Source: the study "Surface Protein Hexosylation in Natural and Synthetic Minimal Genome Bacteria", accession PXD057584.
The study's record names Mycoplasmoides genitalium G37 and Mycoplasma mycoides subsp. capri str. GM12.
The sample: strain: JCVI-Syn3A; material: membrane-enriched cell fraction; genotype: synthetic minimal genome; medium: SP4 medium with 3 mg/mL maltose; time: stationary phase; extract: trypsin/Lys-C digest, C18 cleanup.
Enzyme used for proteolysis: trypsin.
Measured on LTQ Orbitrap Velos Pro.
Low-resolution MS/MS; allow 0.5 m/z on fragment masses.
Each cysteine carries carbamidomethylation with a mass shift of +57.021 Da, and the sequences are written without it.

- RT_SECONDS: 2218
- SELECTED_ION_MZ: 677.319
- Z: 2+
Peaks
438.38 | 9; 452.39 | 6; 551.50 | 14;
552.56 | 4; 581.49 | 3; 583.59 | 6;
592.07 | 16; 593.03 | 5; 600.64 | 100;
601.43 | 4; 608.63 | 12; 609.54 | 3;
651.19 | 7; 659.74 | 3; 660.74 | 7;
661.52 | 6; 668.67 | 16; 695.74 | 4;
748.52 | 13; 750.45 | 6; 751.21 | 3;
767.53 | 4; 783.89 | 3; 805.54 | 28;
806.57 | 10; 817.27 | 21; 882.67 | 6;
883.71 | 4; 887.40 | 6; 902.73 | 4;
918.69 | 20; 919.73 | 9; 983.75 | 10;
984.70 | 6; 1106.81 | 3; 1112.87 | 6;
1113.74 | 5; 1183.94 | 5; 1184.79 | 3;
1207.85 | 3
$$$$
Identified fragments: 452.39 = y4, 581.49 = y5, 767.53 = y6, 882.67 = y7, 983.75 = y8, 1112.87 = y9, 1183.94 = y10, 902.73 = b8, 1106.81 = b10, 1207.85 = b11, 668.67 = parent-H2O++, 984.70 = y8 13C, 1113.74 = y9 13C, 1184.79 = y10 13C
Interpretation: GLAETDWEGFTK (almost certain)
Modified residues: none; Molecular formula: C61H88N14O21; Monoisotopic mass: 1352.6248 Da; Share of listed intensity explained: 20%; Cleavages seen: 9 of 11; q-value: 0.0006; From protein: Enolase (eno, Q6MTZ2); Peptide ends: one end was not made by the enzyme; Order not shown by the fragments: G1-L2, G9-F10